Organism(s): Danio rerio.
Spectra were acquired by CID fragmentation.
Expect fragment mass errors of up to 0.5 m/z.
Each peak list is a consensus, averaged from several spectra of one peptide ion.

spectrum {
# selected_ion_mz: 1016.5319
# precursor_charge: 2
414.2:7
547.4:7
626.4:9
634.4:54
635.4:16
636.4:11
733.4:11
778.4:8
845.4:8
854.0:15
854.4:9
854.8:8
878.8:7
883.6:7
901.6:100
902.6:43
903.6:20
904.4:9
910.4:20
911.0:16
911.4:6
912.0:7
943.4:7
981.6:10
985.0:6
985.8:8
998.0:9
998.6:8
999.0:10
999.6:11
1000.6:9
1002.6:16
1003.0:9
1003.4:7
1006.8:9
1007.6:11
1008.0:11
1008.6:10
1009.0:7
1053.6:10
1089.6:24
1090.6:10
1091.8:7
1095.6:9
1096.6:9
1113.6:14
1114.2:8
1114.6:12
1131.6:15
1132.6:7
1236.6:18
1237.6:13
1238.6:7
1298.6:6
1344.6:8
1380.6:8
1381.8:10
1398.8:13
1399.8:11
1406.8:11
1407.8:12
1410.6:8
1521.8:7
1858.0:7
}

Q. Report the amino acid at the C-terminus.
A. Arginine, i.e. R.

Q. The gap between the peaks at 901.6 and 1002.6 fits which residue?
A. Observed difference: 101.0. Matching residue: threonine (T). Residue mass: 101.0.

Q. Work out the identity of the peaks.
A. 547.4 = y4, 634.4 = y5 +S, 733.4 = y6 +V, 901.6 = y8 +PA, 1002.6 = y9 +T, 1089.6 = y10 +S, 1236.6 = y11 +M[Oxidation], 1406.8 = y13 +GI, 1521.8 = y14 +D, 854.0 = y16^2 +GQ, 626.4 = b6, 943.4 = b9 +GIM[Oxidation], 1131.6 = b11 +ST, 1398.8 = b14 +PAV, 1858.0 = b18, 883.6 = y8-H2O, 778.4 = b8-H2O, 1113.6 = b11-H2O, 1381.8 = b14-NH3, 1007.6 = p-H2O^2, 635.4 = y5 M+1, 902.6 = y8 M+1, 1090.6 = y10 M+1, 1132.6 = b11 M+1, 1237.6 = y11 M+1, 1399.8 = b14 M+1, 1407.8 = y13 M+1

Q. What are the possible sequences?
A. LVIGQDGIM[Oxidation]STPAVSC[Carbamidomethyl]VIR
Confidence in the match: confident

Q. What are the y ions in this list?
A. y4, y5, y6, y8, y9, y10, y11, y13, y14 and y16.

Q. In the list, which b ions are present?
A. b6, b9, b11, b14 and b18.

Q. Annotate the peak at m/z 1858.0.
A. The peak at m/z 1858.0 is b18: the first 18 residues (LVIGQDGIMSTPAVSCVI), charge 1+.